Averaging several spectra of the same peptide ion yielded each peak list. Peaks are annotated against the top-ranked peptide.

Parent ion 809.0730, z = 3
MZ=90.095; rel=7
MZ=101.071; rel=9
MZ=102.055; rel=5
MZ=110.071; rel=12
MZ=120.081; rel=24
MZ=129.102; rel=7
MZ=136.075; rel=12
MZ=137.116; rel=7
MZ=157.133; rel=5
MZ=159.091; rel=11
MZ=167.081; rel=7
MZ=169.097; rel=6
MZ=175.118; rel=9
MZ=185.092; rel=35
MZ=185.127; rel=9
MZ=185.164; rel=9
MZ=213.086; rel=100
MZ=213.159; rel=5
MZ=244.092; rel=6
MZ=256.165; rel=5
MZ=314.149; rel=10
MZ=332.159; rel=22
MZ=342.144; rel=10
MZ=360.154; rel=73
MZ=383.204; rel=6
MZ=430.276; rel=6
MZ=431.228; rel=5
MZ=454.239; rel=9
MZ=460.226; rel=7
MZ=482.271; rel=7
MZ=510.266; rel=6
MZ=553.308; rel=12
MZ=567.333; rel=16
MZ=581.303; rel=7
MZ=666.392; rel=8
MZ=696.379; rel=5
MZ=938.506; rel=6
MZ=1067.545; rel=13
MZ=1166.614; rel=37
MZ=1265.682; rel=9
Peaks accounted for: 101.071: immonium Q, 102.055: immonium E, 120.081: immonium F, 185.127: y1, 1166.614: y11-NH3
Putative IDs:
- R(+10)GDDFITLNAEQAMQGAADILR(+10) (prob. 0.60)

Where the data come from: The sample was prepared from Escherichia coli. The peptide ions were fragmented by HCD.